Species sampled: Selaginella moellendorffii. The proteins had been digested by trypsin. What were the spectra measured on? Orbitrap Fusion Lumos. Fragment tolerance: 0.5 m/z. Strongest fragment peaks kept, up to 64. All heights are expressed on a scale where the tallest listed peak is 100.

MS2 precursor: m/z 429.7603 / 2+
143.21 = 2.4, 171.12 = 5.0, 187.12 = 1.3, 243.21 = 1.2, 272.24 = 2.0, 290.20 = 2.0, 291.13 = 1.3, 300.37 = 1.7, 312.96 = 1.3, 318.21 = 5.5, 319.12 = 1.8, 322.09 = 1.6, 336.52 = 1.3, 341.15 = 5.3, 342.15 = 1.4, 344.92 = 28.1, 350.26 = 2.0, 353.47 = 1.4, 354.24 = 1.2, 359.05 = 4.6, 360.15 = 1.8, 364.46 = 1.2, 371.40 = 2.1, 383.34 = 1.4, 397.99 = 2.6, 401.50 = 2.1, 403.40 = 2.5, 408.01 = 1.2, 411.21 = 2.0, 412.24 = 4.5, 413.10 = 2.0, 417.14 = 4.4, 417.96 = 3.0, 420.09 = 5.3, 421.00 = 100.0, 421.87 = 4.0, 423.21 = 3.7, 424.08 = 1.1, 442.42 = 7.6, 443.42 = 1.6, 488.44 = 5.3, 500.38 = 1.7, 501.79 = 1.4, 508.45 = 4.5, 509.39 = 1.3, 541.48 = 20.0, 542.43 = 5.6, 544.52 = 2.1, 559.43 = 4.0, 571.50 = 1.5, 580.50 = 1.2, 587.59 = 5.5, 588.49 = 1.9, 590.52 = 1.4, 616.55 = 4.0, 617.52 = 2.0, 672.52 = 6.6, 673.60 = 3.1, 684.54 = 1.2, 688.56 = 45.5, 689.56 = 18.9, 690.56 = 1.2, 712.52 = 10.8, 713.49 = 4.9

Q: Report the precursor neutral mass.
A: 857.506 Da, i.e. (m/z − 1.00728) × 2.

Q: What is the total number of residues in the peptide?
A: The peptide has 8 residues.

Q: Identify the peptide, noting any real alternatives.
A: GLM[+15.9949]VPVVK
How sure: 0.95

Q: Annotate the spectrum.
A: [(143.21, "a2"), (171.12, "b2"), (290.20, "a3"), (318.21, "b3"), (344.92, "y6 2+"), (417.14, "b4"), (421.00, "parent-H2O 2+"), (442.42, "y4"), (443.42, "y4 isotope"), (541.48, "y5"), (542.43, "y5 isotope"), (688.56, "y6"), (689.56, "y6 isotope"), (712.52, "b7"), (713.49, "b7 isotope")]

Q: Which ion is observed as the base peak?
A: Peak m/z 421.00 -> parent-H2O 2+: the whole peptide after loss of water.

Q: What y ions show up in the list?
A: y4, y5 and y6.

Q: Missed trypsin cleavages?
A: Zero.

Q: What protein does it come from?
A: Acetyltransferase component of pyruvate dehydrogenase complex (SELMODRAFT_121442, D8RIN1), residues 318 to 325.